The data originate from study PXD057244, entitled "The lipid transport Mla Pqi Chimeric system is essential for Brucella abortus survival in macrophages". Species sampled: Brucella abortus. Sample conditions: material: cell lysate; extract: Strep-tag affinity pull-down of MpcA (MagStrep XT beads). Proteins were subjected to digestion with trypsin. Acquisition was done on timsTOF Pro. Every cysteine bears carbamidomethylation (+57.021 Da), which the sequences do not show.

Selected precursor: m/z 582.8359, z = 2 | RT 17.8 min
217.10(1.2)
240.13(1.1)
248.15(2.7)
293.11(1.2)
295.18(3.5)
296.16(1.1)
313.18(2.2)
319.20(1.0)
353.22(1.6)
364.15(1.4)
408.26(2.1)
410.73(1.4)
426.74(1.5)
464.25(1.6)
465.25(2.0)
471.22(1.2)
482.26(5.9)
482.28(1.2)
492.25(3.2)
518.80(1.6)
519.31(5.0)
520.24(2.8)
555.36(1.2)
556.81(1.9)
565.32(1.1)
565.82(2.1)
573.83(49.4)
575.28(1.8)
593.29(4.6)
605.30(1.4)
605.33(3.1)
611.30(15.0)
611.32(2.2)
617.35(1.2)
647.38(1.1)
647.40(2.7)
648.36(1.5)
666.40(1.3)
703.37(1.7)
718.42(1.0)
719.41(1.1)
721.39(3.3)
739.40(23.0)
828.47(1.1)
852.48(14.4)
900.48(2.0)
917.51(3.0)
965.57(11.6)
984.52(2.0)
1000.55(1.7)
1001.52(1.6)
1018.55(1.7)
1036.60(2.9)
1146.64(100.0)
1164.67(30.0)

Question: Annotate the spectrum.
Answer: y(3) +ATK (319.20); y(4) +Y (482.26); y(5) +E (611.30); y(6) +K (739.40); y(7) +I (852.48); y(7)²⁺ (426.74); y(8) +L (965.57); y(9) +A (1036.60); y(9)²⁺ (518.80); b(3) +QAL (313.18); b(8) (917.51); b(9) +T (1018.55); y(4)-H2O (464.25); y(5)-H2O (593.29); y(6)-H2O (721.39); b(3)-H2O (295.18); b(3)-NH3 (296.16); b(4)-H2O (408.26); b(7)-H2O (828.47); b(8)-NH3 (900.48); b(9)-H2O (1000.55); b(9)-NH3 (1001.52); precursor-H2O²⁺ (573.83); precursor (1164.67); int. EY (293.11); int. EYA (364.15); int. KEYA (492.25)

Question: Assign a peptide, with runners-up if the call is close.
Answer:
* QALIKEYATK: 0.99

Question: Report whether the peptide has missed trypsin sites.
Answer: Yes; the enzyme missed 1, after K5.

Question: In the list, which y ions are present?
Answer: y3, y4, y5, y6, y7, y8 and y9.